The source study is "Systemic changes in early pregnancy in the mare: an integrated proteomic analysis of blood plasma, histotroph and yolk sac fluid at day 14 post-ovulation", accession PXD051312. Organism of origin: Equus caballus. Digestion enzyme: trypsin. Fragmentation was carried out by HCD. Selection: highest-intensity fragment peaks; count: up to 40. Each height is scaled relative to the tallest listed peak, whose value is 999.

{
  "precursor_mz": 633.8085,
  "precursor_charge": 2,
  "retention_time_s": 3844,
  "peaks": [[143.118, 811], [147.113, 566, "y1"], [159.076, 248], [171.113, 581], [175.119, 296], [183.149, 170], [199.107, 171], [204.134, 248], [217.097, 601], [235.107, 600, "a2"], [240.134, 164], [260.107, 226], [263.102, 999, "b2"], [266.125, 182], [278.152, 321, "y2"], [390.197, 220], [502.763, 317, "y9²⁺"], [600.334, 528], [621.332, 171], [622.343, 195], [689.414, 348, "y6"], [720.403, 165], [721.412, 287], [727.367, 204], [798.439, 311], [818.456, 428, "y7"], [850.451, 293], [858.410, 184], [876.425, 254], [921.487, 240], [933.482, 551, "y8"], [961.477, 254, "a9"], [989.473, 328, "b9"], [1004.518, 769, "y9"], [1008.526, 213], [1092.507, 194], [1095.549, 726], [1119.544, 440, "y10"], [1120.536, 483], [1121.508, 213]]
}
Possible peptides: {"FDADELRAAMK": "99%"}
Modifications: none
Error: -3.9 ppm
Bonds covered: 7 of 10